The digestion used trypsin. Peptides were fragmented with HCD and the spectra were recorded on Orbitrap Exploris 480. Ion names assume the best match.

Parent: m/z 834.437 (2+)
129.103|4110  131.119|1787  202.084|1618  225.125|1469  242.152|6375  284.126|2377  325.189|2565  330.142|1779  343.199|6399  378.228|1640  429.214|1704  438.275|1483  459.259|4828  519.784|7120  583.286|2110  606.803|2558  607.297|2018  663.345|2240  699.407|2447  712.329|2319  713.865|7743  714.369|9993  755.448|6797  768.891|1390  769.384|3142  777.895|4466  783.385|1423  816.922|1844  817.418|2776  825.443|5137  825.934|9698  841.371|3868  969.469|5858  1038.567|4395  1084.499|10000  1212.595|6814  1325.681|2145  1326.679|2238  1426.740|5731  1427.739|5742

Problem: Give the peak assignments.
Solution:
- b2-17, 225.125
- b2, 242.152
- b3-18, 325.189
- b3, 343.199
- b4-18, 438.275
- y5, 583.286
- y10^2, 606.803
- y11^2, 663.345
- b6, 699.407
- y6, 712.329
- y12^2, 713.865
- y12^2 isotope, 714.369
- y13-18^2, 768.891
- y13-17^2, 769.384
- y13^2, 777.895
- prec-18^2, 825.443
- prec-17^2, 825.934
- y7, 841.371
- y8, 969.469
- y9, 1084.499
- y10, 1212.595
- y11, 1325.681
- y11 isotope, 1326.679
- y12, 1426.740
- y12 isotope, 1427.739

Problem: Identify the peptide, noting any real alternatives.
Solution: IQTLKDKEETYGSR
Confidence: 99%

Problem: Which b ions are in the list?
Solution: b2, b3 and b6.